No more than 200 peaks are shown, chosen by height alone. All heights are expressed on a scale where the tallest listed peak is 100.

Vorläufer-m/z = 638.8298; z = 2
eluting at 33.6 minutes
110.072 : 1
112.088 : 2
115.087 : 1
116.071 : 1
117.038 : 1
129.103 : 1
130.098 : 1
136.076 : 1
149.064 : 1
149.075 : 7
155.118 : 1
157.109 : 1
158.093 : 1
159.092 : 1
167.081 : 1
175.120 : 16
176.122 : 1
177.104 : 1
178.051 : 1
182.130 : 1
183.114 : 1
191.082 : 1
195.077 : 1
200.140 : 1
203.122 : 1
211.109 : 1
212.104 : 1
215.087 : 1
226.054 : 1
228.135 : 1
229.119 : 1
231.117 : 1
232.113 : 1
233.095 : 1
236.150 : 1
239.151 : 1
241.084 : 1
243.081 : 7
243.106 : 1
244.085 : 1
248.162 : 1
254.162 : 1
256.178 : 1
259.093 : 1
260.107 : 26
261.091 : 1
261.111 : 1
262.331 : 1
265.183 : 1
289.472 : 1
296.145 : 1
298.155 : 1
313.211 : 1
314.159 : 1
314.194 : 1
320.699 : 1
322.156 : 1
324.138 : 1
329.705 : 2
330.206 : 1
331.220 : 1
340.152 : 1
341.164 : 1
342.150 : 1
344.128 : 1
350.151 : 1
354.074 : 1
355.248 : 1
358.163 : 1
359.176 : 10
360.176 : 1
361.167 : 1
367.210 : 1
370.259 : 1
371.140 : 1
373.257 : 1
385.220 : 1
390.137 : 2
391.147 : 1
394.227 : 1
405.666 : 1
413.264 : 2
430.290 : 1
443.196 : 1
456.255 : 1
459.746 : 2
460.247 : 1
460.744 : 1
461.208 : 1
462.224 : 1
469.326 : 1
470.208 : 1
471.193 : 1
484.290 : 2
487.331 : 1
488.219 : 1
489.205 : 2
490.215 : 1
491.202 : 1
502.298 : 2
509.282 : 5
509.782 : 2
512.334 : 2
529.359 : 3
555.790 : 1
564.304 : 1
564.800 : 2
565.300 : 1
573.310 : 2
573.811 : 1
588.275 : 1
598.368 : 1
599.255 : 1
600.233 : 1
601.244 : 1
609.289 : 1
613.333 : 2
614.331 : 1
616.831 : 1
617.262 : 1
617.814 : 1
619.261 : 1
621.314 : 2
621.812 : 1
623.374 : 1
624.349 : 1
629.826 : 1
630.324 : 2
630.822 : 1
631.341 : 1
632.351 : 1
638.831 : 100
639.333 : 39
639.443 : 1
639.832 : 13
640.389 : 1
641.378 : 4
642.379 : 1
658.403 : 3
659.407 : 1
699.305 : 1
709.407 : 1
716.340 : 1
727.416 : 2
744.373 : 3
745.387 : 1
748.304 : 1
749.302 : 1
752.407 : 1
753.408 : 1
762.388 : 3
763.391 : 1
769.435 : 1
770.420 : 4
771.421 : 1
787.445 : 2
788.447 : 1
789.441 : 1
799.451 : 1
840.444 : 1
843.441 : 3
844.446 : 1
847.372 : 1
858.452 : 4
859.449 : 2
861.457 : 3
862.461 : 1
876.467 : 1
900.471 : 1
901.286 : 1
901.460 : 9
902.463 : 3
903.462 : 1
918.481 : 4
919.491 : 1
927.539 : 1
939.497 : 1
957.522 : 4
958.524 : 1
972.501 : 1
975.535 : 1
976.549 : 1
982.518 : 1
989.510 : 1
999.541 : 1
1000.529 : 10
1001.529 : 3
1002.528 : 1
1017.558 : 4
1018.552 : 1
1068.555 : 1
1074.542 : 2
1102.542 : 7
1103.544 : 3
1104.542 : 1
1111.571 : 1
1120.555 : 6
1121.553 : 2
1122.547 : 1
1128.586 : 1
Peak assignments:
- 175.120: y1 +R
- 331.220: y2 +R
- 430.290: y3 +V
- 529.359: y4 +V
- 658.403: y5 +E
- 329.705: y5^2+
- 787.445: y6 +E
- 394.227: y6^2+
- 918.481: y7 +M
- 459.746: y7^2+
- 1017.558: y8 +V
- 509.282: y8^2+
- 573.310: y9^2+ +Q
- 260.107: b2 +MQ
- 359.176: b3 +V
- 490.215: b4 +M
- 619.261: b5 +E
- 748.304: b6 +E
- 847.372: b7 +V
- 1102.542: b9 +VR
- 157.109: y1-H2O
- 158.093: y1-NH3
- 313.211: y2-H2O
- 314.194: y2-NH3
- 413.264: y3-NH3
- 512.334: y4-NH3
- 641.378: y5-NH3
- 320.699: y5-H2O^2+
- 769.435: y6-H2O
- 770.420: y6-NH3
- 385.220: y6-H2O^2+
- 900.471: y7-H2O
- 901.460: y7-NH3
- 999.541: y8-H2O
- 1000.529: y8-NH3
- 1128.586: y9-NH3
- 564.304: y9-H2O^2+
- 564.800: y9-NH3^2+
- 243.081: b2-NH3
- 341.164: b3-H2O
- 342.150: b3-NH3
- 601.244: b5-H2O
- 232.113: a2
- 462.224: a4
- 1074.542: a9
- 629.826: precursor-H2O^2+
- 630.324: precursor-NH3^2+
- 638.831: precursor^2+
- 200.140: int. QV-CO
- 203.122: int. VM-CO
- 211.109: int. EV-H2O
- 228.135: int. QV
- 229.119: int. EV
- 231.117: int. VM
- 233.095: int. ME-CO
- 241.084: int. EE-H2O
- 256.178: int. VR
- 259.093: int. EE
- 261.091: int. ME
- 340.152: int. EEV-H2O
- 355.248: int. VVR
- 358.163: int. EEV
- 390.137: int. MEE
- 484.290: int. EVVR
- 488.219: int. QVME
- 489.205: int. VMEE
- 112.088: immonium R-NH3
- 176.122: y1 M+1
- 244.085: b2-NH3 M+1
- 261.111: b2 M+1
- 330.206: y5^2+ M+1
- 460.247: y7^2+ M+1
- 509.782: y8^2+ M+1
- 565.300: y9-NH3^2+ M+1
- 573.811: y9^2+ M+1
- 630.822: precursor-NH3^2+ M+1
- 639.333: precursor^2+ M+1
- 639.832: precursor^2+ M+2
- 642.379: y5-NH3 M+1
- 659.407: y5 M+1
- 749.302: b6 M+1
- 771.421: y6-NH3 M+1
- 788.447: y6 M+1
- 902.463: y7-NH3 M+1
- 903.462: y7-NH3 M+2
- 919.491: y7 M+1
- 1001.529: y8-NH3 M+1
- 1002.528: y8-NH3 M+2
- 1018.552: y8 M+1
- 1103.544: b9 M+1
- 1104.542: b9 M+2
Putative IDs:
1) MQVMEEVVRR (0.99)
Elemental formula: C52H93N17O16S2 | Monoisotopic mass: 1275.6428 Da | Bonds covered: 9 of 9 | From protein: Beta-glucuronidase (GUSB, P08236) | Residues the ladder does not order: none

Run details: This sample is of Homo sapiens origin. Fragmentation = HCD.